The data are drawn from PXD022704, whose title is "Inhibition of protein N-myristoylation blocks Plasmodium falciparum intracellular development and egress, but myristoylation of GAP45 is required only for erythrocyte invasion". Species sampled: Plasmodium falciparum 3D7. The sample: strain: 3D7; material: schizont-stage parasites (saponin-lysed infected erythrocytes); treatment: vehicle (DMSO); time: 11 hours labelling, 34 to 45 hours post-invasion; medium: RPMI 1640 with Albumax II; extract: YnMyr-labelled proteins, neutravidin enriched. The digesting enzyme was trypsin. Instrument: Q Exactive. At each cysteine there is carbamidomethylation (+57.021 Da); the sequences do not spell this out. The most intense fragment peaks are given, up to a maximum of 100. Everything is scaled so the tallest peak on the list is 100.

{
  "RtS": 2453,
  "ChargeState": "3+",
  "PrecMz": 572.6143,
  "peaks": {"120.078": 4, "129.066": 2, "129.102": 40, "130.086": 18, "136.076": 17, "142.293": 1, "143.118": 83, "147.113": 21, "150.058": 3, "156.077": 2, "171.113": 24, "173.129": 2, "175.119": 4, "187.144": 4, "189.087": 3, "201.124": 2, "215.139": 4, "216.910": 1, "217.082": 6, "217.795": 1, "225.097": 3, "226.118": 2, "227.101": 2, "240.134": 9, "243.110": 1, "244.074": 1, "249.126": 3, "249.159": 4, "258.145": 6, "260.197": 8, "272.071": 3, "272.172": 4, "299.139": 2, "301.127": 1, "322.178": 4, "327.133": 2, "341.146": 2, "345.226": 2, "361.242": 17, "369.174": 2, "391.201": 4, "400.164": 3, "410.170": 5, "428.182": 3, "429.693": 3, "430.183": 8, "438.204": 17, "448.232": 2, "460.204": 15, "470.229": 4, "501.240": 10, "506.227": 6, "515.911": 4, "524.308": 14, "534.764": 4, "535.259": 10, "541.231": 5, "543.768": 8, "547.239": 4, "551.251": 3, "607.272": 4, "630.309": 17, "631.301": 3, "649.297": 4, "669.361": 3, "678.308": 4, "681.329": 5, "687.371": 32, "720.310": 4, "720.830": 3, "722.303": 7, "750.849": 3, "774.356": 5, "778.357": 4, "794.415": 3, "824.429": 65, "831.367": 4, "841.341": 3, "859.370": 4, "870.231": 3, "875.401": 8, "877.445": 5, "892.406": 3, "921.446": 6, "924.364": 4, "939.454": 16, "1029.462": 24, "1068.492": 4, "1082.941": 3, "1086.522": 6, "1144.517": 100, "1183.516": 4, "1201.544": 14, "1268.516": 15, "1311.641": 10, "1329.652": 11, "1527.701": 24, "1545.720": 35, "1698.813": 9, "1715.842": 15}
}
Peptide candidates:
1. GISEKDFN[Deamidated]HYYTLK	near certain
Calculated monoisotopic mass: 1714.8203 Da
Precursor mass error: +0.5 ppm
Bonds covered: 12 of 13
Organism: Plasmodium falciparum
Peak labels: 120.078 (imm F), 129.102 (y1-H2O), 130.086 (y1-NH3), 136.076 (imm Y), 143.118 (a2), 147.113 (y1), 171.113 (b2), 173.129 (IS-CO internal), 187.144 (TL-CO internal), 189.087 (SE-CO internal), 201.124 (IS internal), 215.139 (TL internal), 217.082 (SE internal), 240.134 (b3-H2O), 258.145 (b3), 260.197 (y2), 299.139 (YY-CO internal), 301.127 (HY internal), 327.133 (YY internal), 361.242 (y3), 369.174 (b4-H2O), 400.164 (FN[Deamidated]H internal), 410.170 (YYT-H2O internal), 428.182 (YYT internal), 460.204 (SEKD internal), 470.229 (y7(2+)), 506.227 (b9-H2O(2+)), 515.911 (y12(3+)), 524.308 (y4), 534.764 (y8-H2O(2+)), 535.259 (y8-NH3(2+)), 543.768 (y8(2+)), 630.309 (b6), 669.361 (y5-H2O), 678.308 (b11(2+)), 687.371 (y5), 720.310 (b12-NH3(2+)), 824.429 (y6), 892.406 (b8), 921.446 (y7-H2O), 939.454 (y7), 1029.462 (b9), 1086.522 (y8), 1201.544 (y9), 1311.641 (y10-H2O), 1329.652 (y10), 1527.701 (y12-H2O), 1545.720 (y12)